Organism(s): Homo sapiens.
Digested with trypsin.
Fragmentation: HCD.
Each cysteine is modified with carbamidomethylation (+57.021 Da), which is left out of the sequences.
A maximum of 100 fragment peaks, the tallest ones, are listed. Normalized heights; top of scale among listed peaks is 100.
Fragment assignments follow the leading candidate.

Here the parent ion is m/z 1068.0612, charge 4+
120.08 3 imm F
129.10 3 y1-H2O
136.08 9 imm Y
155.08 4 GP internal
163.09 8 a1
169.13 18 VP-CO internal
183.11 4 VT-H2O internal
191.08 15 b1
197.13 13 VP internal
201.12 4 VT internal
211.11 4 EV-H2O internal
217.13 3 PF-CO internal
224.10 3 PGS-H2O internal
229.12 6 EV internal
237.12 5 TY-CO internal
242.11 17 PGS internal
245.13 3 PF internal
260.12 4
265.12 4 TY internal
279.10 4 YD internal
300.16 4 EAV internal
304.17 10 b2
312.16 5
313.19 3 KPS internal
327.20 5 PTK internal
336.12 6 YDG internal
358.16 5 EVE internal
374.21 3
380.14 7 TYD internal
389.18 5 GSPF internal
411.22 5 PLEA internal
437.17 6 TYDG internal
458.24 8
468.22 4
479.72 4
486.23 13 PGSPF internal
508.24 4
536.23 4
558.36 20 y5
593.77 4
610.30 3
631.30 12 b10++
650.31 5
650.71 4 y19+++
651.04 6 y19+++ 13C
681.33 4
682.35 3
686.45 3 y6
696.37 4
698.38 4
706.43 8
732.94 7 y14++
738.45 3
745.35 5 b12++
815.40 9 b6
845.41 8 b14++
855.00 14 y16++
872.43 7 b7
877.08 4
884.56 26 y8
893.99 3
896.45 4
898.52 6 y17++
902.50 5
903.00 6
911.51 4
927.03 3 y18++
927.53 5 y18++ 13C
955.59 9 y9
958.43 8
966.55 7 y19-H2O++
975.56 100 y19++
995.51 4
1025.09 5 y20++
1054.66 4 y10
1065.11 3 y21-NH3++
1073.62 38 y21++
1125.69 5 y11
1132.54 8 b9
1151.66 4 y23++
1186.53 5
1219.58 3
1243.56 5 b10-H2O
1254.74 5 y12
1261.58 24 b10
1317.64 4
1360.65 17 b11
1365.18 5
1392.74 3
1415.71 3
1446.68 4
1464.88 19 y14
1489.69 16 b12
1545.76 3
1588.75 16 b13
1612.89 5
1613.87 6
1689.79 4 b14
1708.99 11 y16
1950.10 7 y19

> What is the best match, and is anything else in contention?
[Carbamyl]-FLPREEGPYEVEVTYDGVPVPGSPFPLEAVAPTKPSKVK, secure

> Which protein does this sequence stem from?
Filamin-A (FLNA, P21333), residues 1033 to 1071.

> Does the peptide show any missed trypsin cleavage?
Cleavage did not occur after R4 and K37; the total is 2.